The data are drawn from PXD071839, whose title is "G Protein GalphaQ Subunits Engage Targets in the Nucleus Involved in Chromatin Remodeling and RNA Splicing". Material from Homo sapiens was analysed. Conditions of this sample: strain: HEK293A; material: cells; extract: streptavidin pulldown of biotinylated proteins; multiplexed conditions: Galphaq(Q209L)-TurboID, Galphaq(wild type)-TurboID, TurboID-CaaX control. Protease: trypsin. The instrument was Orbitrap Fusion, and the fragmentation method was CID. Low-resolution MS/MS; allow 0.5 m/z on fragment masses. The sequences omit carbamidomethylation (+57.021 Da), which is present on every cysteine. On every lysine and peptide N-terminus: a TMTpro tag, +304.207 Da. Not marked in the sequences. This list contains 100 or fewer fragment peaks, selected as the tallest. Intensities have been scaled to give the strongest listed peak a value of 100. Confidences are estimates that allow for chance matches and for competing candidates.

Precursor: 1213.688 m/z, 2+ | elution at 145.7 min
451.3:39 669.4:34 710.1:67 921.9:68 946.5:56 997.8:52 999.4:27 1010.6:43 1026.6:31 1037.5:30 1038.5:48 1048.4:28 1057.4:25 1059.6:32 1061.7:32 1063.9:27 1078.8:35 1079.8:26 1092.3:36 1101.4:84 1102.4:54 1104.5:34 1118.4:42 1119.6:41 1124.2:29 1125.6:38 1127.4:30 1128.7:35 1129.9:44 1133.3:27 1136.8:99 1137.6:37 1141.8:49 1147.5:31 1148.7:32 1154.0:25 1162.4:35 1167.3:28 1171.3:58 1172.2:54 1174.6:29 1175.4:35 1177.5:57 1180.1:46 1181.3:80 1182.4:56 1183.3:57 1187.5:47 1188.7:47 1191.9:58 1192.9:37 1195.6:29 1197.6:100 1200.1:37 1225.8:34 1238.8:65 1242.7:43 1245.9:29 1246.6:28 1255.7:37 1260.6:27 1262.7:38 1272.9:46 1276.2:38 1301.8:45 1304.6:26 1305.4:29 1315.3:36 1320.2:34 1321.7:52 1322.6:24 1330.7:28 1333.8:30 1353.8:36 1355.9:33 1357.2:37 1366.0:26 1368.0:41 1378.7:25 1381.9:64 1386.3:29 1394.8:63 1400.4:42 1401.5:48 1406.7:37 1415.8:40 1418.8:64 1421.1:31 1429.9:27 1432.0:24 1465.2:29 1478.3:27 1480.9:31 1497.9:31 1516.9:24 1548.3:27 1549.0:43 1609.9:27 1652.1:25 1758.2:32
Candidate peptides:
1. TLQGLEIELQSQLSMK	45%
2. TIQGLEIELQSQLSMK	45%
Mass alone cannot separate the I and L versions.
Observed mass: 2425.361 Da
Interpreted peaks for the leading candidate: 451.3 y1 | 669.4 y3 | 997.8 y6 | 1125.6 y7 | 1238.8 y8 | 1368.0 y9 | 1480.9 y10 | 1609.9 y11 | 946.5 b6 | 1059.6 b7 | 1188.7 b8 | 1301.8 b9 | 1429.9 b10 | 1516.9 b11 | 1758.2 b13